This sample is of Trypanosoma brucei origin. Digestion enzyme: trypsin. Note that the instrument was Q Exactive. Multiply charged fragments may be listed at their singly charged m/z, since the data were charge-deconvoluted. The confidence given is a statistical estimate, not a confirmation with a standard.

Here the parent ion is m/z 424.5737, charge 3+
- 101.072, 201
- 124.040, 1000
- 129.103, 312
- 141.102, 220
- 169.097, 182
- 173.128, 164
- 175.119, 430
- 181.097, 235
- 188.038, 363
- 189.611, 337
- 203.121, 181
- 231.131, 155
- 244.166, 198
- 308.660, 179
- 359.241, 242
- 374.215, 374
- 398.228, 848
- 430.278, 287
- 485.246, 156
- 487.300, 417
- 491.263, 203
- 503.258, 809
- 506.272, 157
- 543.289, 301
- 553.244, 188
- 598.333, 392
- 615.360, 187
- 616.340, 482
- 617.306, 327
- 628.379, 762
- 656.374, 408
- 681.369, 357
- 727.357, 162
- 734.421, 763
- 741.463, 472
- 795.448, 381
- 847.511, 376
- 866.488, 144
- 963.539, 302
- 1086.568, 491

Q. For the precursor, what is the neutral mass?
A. Applying (m/z − 1.00728) × 3 yields 1270.699 Da.

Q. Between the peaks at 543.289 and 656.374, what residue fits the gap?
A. The interval measures 113.085 and matches leucine or isoleucine (L/I), residue mass 113.084.

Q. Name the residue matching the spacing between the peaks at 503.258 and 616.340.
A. Observed difference: 113.082. Matching residue: leucine or isoleucine (L/I). Residue mass: 113.084.

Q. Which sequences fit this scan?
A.
* RKEELLEAQR [99%]

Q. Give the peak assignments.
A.
imm Q	101.072
y1	175.119
y3	374.215
y4-H2O	485.246
y4	503.258
b4	543.289
y5-H2O	598.333
y5	616.340
a5	628.379
b5	656.374

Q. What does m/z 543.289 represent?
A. m/z 543.289 represents b4, namely the first 4 residues (RKEE), charge 1+.

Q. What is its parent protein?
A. Radial spoke protein 3, putative (Tb11.47.0034, Q387D7), residues 215 to 224.

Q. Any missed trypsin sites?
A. Cleavage did not occur after R1 and K2; the total is 2.